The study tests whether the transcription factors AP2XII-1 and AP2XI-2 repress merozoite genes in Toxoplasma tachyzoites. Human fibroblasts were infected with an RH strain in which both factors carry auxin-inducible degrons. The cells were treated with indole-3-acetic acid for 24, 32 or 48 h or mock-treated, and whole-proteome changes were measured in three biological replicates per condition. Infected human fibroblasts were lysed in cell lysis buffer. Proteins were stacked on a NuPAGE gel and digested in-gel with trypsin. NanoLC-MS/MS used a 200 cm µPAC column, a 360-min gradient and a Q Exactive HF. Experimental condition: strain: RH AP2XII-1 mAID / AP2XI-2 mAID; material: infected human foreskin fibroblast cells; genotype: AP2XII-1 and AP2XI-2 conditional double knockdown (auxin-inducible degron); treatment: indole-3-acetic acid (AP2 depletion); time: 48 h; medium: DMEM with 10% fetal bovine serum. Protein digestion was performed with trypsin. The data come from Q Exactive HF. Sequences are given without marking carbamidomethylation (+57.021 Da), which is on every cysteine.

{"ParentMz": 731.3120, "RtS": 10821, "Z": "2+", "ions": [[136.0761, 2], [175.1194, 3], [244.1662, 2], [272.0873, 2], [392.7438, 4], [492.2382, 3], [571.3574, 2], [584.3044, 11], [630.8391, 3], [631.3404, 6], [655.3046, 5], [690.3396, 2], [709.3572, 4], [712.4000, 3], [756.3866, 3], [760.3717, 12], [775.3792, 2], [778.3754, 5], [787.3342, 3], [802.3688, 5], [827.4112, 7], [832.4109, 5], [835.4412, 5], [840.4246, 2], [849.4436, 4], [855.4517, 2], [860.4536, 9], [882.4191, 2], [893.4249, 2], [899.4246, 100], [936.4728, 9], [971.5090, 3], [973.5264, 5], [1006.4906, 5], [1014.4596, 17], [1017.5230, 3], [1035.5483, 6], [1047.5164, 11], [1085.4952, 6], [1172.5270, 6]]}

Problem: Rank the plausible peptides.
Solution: SSDSADPFYWMR (confidence 99%)

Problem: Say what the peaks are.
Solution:
136.0761 Imm-Y
175.1194 y1
272.0873 b3-H2O
492.2382 y3
655.3046 y4
802.3688 y5
899.4246 y6
1014.4596 y7
1085.4952 y8
1172.5270 y9

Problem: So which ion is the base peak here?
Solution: m/z 899.4246 is labelled y6, which refers to the last 6 residues (PFYWMR), charge 1+.